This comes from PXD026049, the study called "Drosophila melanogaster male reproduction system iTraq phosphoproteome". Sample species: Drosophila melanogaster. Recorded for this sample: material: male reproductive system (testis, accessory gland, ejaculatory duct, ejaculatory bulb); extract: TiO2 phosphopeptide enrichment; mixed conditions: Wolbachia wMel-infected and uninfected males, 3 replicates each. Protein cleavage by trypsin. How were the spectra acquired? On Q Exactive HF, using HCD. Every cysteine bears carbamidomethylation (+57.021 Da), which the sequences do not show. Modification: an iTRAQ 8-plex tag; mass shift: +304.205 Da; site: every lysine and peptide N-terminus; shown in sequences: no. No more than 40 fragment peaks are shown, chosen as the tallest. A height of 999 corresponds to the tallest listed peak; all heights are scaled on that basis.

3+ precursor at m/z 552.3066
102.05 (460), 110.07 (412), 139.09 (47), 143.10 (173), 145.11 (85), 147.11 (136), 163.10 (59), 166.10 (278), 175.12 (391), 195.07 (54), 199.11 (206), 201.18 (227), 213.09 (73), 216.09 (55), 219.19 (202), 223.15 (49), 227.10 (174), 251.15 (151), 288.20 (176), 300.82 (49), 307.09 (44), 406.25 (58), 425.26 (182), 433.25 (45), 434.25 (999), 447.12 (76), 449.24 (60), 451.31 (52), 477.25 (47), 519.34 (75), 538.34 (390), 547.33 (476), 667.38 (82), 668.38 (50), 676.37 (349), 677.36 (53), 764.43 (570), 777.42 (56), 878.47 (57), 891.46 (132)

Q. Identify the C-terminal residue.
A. Arginine (R)

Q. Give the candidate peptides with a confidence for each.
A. ELETNPELHIR
Chance of being right: 0.99

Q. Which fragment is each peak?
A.
175.12 y1
288.20 y2
425.26 y3
538.34 y4
667.38 y5
764.43 y6
878.47 y7
434.25 b1
547.33 b2
676.37 b3
777.42 b4
891.46 b5
406.25 a1
519.34 a2
199.11 int. PE-CO
216.09 int. TN
223.15 int. LH-CO
227.10 int. PE
251.15 int. LH
102.05 imm(E)
110.07 imm(H)

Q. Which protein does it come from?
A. Heat shock protein 83 (Gp93, Q9VAY2), residues 124 to 134 (not unique: other genes encoding it, 1).

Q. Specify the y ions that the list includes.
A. y1, y2, y3, y4, y5, y6 and y7.

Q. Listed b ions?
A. b1, b2, b3, b4 and b5.

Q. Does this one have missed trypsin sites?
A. Count: 0.